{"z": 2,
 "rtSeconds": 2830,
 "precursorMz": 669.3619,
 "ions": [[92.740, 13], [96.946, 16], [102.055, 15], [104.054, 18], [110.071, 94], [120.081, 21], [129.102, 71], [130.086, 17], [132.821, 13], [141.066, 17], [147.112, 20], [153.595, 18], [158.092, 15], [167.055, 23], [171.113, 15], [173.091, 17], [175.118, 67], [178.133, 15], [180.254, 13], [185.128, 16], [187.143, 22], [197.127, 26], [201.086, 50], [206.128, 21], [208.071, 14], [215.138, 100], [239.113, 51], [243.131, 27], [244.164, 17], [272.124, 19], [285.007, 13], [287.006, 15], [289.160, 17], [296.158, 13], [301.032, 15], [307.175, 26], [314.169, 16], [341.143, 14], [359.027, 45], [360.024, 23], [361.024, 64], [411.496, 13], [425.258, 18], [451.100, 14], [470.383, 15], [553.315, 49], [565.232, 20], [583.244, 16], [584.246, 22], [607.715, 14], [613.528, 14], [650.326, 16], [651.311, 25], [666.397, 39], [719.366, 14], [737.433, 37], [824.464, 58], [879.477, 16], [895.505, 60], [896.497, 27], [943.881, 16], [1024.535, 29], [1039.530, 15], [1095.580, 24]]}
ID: ELAEASALGALHR
How sure: confident, 99%
Calculated mass: 1336.7099 Da | Precursor error: -0.5 ppm | Protein: histidine kinase (NITMOv2_3991, A0A0K2GHE1) | Residues: 133-145 | Protein's organism: Nitrospira moscoviensis | Neutral mass: 1336.709 Da | Order not shown by the fragments: E1-L2, G9-A10, L11-H12
Matched peaks: 215.138: a2 | 110.071: immonium H | 175.118: y1 | 895.505: y9 | 824.464: y8 | 553.315: y5 | 666.397: y6 | 737.433: y7 | 1024.535: y10 | 243.131: b2 | 1095.580: y11 | 272.124: int(AEA) | 425.258: y3 | 314.169: b3 | 158.092: y1-NH3 | 102.055: a1 | 296.158: b3-H2O

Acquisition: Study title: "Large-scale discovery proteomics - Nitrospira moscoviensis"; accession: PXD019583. Organism of origin: Nitrospira moscoviensis. The sample: run type: fraction series; strain: M-1; genome: NZ_CP011801.1; material: cells; medium: NOB mineral salts medium with nitrite; setting: membrane bioreactor, steady state; extract: soluble protein fraction, high pH reversed-phase fractionated; fraction: high pH fraction 4. Enzymatic digestion was performed using trypsin. The mass spectrometer used for acquisition was Q Exactive.